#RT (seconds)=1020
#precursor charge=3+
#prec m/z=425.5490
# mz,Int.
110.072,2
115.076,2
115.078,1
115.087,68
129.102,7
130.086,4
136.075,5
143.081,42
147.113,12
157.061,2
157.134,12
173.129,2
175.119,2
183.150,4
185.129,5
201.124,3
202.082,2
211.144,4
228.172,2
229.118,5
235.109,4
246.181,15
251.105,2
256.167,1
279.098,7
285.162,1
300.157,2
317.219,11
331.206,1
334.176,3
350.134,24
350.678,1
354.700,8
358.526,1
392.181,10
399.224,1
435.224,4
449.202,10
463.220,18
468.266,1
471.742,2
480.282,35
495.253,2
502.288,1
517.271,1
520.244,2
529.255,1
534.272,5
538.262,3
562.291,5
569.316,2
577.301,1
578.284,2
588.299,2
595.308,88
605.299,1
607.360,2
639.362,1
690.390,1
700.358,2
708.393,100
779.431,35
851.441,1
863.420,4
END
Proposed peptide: SNPIYMTHGVR
Estimated confidence: 90%
Could also be: nothing close
Mods: none
Formula: C55H87N17O16S
Error: +1.1 ppm
Explained intensity: 4%
Bond coverage: 7 of 10
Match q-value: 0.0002
Protein match: Alpha amylase catalytic region (Amuc_1637, B2UM13)
Residues: 331-341
Species: Akkermansia muciniphila
Fragment matches: 136.075: immonium Y, 863.420: y7, 700.358: y6, 569.316: y5, 202.082: b2, 175.119: y1, 110.072: immonium H, 358.526: y9^3, 468.266: y4, 285.162: y5^2, 331.206: y3, 350.678: y6^2
Probable second peptide in the scan: AAIDYAVK, charge 2, m/z 425.74; its peaks: 143.081: b2, 147.113: y1, 246.181: y2, 256.167: b3, 317.219: y3, 480.282: y4, 595.308: y5, 708.393: y6, 779.431: y7

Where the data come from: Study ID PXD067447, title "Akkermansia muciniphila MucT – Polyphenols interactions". Organism of origin: Akkermansia muciniphila ATCC BAA-835. Sample conditions: strain: MucT (ATCC BAA-835); material: cells; medium: basal medium; treatment: vehicle control; time: 12 h. Proteolysis was carried out with trypsin. Spectra were recorded on Orbitrap Exploris 480 using HCD fragmentation.